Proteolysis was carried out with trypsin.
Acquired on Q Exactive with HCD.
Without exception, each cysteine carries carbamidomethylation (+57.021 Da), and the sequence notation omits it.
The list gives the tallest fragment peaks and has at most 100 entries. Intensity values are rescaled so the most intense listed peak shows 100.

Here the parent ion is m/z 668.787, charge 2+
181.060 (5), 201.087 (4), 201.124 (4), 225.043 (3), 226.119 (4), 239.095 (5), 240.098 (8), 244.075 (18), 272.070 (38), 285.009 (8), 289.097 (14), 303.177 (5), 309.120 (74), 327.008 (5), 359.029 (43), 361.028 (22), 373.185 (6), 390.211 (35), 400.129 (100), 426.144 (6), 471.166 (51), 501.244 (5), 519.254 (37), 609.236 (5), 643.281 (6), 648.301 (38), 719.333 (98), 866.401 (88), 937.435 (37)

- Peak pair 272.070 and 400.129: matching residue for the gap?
  The distance between the peaks is 128.059, which fits the residue mass of glutamine (Q), 128.059.

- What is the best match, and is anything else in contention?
  [-17.0265]-QCQAFAEESGAR
Match probability: 0.99

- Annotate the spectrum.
  303.177 is y3 | 390.211 is y4 | 519.254 is y5 | 648.301 is y6 | 719.333 is y7 | 866.401 is y8 | 937.435 is y9 | 272.070 is b2 | 400.129 is b3 | 471.166 is b4 | 373.185 is y4-NH3 | 501.244 is y5-H2O | 244.075 is a2 | 201.087 is internal-AE | 289.097 is internal-CQ

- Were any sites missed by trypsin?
  None.

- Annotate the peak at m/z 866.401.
  That peak, m/z 866.401, is y8: the last 8 residues (FAEESGAR), charge 1+.

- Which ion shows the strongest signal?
  Peak m/z 400.129 -> b3: the first 3 residues (QCQ), charge 1+.

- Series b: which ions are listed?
  b2, b3 and b4.